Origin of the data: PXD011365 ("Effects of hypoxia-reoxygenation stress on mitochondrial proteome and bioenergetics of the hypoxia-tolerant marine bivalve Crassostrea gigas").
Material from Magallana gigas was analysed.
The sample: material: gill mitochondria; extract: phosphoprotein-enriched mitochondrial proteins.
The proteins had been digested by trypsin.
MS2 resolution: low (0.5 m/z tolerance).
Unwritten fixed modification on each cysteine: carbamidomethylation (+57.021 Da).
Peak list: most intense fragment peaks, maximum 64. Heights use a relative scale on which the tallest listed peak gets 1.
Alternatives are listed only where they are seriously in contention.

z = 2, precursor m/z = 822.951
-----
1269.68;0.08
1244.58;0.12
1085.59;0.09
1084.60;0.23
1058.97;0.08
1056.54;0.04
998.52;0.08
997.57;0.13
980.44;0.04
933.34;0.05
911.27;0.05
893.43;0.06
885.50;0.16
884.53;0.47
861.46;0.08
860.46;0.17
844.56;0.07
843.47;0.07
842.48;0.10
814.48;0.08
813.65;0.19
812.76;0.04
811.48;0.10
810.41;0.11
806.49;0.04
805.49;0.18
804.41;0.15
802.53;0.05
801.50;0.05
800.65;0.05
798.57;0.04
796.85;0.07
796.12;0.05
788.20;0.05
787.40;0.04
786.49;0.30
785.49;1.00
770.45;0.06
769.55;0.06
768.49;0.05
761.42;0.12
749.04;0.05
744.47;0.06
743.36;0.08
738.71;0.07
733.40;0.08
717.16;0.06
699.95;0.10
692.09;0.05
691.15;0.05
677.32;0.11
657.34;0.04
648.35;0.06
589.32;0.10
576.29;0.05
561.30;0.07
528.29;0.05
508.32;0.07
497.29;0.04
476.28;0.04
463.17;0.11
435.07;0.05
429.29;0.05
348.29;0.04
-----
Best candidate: FVEGQSIVPVLQSNK
Estimated confidence: 99%
Alternative assignments: -
Elemental formula: C74H121N19O23
Explained intensity: 55%
Bond coverage: 7 of 14
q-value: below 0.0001
Neutral mass: 1643.887 Da
Peak assignments: 476.28 = y4; 561.30 = b5; 589.32 = y5; 648.35 = b6; 699.95 = y13(2+); 733.40 = a7; 743.36 = b7-H2O; 761.42 = b7; 768.49 = y7-NH3; 785.49 = y7; 786.49 = y7+i; 842.48 = b8-H2O; 860.46 = b8; 861.46 = b8+i; 884.53 = y8; 885.50 = y8+i; 997.57 = y9; 998.52 = y9+i; 1056.54 = b10; 1084.60 = y10; 1085.59 = y10+i